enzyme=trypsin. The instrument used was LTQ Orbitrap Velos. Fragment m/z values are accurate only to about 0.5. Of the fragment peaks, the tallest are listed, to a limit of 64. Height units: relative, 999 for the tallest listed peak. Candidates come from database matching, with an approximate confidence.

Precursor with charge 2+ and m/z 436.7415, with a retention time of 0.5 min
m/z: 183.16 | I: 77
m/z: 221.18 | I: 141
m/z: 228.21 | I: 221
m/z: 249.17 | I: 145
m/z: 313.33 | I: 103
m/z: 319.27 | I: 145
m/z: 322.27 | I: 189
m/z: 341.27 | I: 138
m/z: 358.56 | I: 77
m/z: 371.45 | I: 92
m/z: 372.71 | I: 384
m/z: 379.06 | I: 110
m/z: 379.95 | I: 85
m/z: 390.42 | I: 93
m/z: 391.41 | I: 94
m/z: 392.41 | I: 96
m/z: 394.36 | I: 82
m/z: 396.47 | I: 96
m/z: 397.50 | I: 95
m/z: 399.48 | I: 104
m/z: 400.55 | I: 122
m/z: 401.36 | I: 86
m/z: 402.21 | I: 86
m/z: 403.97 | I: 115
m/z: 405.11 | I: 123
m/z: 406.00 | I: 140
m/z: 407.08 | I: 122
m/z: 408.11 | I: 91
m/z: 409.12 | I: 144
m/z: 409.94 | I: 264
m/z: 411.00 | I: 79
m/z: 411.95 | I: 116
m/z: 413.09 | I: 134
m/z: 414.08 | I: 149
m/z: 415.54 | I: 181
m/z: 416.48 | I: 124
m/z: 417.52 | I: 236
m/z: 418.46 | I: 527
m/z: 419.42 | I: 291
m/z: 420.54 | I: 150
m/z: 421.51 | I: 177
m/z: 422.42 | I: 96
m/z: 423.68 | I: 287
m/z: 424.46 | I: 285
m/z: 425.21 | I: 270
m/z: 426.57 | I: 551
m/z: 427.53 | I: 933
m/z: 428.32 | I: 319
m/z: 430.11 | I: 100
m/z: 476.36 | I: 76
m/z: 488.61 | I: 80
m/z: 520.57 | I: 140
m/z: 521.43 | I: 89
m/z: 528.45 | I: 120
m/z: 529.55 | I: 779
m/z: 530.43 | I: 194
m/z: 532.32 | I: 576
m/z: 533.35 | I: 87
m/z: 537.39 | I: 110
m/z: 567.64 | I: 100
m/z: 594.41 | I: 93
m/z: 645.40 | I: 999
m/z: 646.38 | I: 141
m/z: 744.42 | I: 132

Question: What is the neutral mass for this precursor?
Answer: Neutral mass = 2 × (m/z − 1.00728) = 871.468 Da.

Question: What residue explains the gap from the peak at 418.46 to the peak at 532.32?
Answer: The spacing of 113.86 matches asparagine (N), whose residue mass is 114.04.

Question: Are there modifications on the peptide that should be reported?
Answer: No reportable modification.

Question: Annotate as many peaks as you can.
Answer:
- 228.21: b3
- 319.27: y3
- 341.27: b4
- 372.71: y7^2
- 418.46: y4
- 427.53: p-H2O^2
- 532.32: y5
- 533.35: y5+i
- 537.39: b6-NH3
- 594.41: b7-NH3
- 645.40: y6
- 646.38: y6+i
- 744.42: y7

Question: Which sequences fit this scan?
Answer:
* AGVLNVGDK (99%)

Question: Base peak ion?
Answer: The annotation at m/z 645.40 is y6, which stands for the last 6 residues (LNVGDK), charge 1+.

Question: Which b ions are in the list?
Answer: b3 and b4.

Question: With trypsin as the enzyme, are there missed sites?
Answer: No.